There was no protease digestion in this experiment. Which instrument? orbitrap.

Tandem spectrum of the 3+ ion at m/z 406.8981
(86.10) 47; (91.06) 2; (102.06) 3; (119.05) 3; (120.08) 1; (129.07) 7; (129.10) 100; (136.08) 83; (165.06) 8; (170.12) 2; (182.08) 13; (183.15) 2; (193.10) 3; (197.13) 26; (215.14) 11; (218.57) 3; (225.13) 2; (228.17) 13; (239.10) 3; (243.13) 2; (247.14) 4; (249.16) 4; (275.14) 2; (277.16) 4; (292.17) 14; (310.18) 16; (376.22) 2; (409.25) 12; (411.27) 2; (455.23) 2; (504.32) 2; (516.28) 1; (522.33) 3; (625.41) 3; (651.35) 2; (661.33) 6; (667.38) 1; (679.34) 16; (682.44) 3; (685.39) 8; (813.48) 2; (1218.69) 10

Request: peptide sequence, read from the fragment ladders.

Since the precursor at m/z 406.8981 has charge 3+, its neutral mass is 1217.672 Da.

y series, read from the C-terminus, starting from water plus a proton (19.018):
y1 182.08: +163.06 = Y
y2 310.18: +128.10 = K
y3 409.25: +99.07 = V
y4 522.33: +113.08 = L/I
y5 685.39: +163.06 = Y
y6 813.48: +128.09 = K
Intact peptide (MH+) less the final y ion: 405.20 = a gap, not read here

Sequence with mass gaps: (405.20 Da)KYLVKY. L is written for L/I.

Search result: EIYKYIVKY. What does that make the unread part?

EIY accounts for the 405.20 gap (calc. 405.190).
Peptide mass: 1217.670 Da (calculated).

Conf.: 99%
Interpreted peaks:
86.10  Imm-L/I
102.06  a1
136.08  Imm-Y
182.08  y1
215.14  a2
225.13  b2-H2O
228.17  int VK
243.13  b2
249.16  int IY-CO
277.16  int IY
292.17  y2-H2O
310.18  y2
376.22  int YIV
409.25  y3
455.23  int YKY
504.32  y4-H2O
516.28  b4-H2O
522.33  y4
679.34  b5-H2O
685.39  y5
813.48  y6